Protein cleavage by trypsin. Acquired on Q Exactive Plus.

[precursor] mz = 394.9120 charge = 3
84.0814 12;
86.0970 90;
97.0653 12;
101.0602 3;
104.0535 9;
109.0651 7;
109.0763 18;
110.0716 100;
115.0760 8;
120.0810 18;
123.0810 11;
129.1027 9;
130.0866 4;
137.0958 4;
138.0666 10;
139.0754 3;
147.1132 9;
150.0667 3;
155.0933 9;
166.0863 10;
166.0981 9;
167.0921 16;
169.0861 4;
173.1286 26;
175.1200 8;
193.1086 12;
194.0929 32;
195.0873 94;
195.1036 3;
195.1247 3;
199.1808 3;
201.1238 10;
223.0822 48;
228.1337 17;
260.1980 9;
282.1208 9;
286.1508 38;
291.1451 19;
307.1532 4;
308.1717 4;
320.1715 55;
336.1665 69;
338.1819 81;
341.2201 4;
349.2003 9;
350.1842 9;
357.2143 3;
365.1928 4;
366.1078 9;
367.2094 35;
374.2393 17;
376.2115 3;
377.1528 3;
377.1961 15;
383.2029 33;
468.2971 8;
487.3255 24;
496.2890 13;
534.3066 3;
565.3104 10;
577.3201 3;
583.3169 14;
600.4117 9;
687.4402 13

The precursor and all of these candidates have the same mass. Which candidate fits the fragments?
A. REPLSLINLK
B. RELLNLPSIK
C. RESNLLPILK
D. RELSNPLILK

(A)
Tally of matched b and y ions: 10 for A, 3 for B, 3 for C and 3 for D.

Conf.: firm, 99%
Ions assigned: 84.0814 is imm(K-NH3); 86.0970 is imm(L/I); 129.1027 is y1-H2O; 130.0866 is y1-NH3; 147.1132 is y1; 260.1980 is y2; 286.1508 is b2; 341.2201 is int LIN; 357.2143 is y3-NH3; 365.1928 is b3-H2O; 374.2393 is y3; 383.2029 is b3; 468.2971 is a4; 487.3255 is y4; 496.2890 is b4; 565.3104 is b5-H2O; 583.3169 is b5; 600.4117 is y5; 687.4402 is y6